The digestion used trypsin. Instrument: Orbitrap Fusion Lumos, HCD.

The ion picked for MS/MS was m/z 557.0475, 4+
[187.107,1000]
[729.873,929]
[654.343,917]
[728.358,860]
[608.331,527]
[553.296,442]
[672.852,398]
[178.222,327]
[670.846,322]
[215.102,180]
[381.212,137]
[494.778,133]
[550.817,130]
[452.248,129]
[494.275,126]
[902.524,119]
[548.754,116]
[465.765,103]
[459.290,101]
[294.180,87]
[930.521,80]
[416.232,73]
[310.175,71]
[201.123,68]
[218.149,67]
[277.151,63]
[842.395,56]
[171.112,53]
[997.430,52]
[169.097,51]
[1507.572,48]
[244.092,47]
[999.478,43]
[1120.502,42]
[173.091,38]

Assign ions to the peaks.
294.180 y2+, 381.212 y3+, 452.248 y4+, 553.296 y5+, 277.151 y5++, 654.343 y6+, 171.112 b2+, 416.232 b9++, 930.521 b10+, 465.765 b10++, 494.275 b11++, 550.817 b12++, 608.331 b13++, 672.852 b14++, 729.873 b15++, 902.524 a10+, 173.091 int. TA, 244.092 int. EN, 494.778 b11++ isotope

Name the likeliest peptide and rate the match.
VAGGRPVHGVGIDENITTASFK [secure, 99%]

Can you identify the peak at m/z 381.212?
The signal at m/z 381.212 corresponds to y3+, namely the last 3 residues (SFK), charge 1+.

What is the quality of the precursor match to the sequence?
Calc. m/z 557.0473, error +0.4 ppm.